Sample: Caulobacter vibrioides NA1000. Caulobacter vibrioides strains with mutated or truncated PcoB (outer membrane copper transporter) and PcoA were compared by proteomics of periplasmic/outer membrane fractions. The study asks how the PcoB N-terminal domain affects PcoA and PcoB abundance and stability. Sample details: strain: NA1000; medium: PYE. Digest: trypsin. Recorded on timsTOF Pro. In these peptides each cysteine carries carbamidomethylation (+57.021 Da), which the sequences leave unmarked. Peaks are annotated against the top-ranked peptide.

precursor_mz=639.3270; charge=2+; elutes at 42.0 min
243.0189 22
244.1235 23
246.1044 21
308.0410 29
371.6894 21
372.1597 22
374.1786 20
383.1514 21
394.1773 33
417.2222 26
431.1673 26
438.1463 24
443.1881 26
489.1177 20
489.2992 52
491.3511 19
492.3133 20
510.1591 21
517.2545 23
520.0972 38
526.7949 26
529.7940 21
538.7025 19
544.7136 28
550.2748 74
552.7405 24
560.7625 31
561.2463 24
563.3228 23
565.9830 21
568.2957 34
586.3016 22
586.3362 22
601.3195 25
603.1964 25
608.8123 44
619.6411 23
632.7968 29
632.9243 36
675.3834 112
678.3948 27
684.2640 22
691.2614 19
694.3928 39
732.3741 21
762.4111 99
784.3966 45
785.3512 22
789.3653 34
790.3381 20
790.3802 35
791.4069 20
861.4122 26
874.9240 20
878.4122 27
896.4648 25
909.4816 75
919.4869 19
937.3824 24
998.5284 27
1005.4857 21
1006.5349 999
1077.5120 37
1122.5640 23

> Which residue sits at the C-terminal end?
Lysine (K).

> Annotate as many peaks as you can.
{"y5": 489.30, "y10(2+)": 568.30, "y6": 675.38, "internal PFSWTL": 732.37, "y7": 762.41, "b7": 789.37, "y8": 909.48, "y9": 1006.53}

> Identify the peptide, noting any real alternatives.
1. AAEPFSWTLAGK (99%)

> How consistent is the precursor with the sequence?
The theoretical m/z is 639.3299, which gives an error of -4.5 ppm.

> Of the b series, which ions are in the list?
b7.

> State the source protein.
UDP-N-acetylmuramoylalanine--D-glutamate ligase (murD, B8H096), residues 392 to 403.

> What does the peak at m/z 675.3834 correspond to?
The ion at m/z 675.3834 is y6, corresponding to the last 6 residues (WTLAGK), charge 1+.